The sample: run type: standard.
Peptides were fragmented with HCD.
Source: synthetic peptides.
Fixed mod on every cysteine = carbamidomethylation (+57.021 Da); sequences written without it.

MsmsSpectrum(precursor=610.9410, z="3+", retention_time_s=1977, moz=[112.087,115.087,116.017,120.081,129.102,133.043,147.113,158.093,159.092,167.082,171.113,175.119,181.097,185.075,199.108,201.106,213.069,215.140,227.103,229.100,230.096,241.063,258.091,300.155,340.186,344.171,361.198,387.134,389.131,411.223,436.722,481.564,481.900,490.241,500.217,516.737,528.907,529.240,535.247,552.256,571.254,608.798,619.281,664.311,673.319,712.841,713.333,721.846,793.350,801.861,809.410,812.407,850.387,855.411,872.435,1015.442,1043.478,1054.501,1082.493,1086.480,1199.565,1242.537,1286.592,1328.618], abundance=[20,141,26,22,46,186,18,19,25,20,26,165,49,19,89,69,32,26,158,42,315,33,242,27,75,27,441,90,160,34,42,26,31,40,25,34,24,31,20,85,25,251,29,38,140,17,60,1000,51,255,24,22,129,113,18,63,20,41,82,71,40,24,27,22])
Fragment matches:
175.119 → y1 +R
361.198 → y2 +W
490.241 → y3 +E
619.281 → y4 +E
872.435 → y6 +PR
436.722 → y6^2
516.737 → y7^2 +C
552.256 → y8^2 +A
608.798 → y9^2 +L
673.319 → y10^2 +E
721.846 → y11^2 +P
481.564 → y11^3
801.861 → y12^2 +C
850.387 → y13^2 +P
229.100 → b2 +MP
389.131 → b3 +C
158.093 → y1-17
344.171 → y2-17
855.411 → y6-17
1015.442 → y7-17
1086.480 → y8-17
1199.565 → y9-17
664.311 → y10-18^2
712.841 → y11-18^2
713.333 → y11-17^2
793.350 → y12-17^2
201.106 → a2
199.108 → internal PE-28
227.103 → internal PE
230.096 → internal PC-28
258.091 → internal PC
340.186 → internal PEL
387.134 → internal CPE
411.223 → internal PELA
500.217 → internal CPEL
571.254 → internal PELAC
112.087 → imm. R-17
133.043 → imm. C(cam)
159.092 → imm. W
481.900 → y11^3+i
Best hit: MPCPELACPREEWR
Posterior probability: 99%
Mods: only the fixed ones | Formula: C77H119N23O23S3 | Calculated mass: 1829.8011 Da | Backbone bonds with an ion: 12 of 13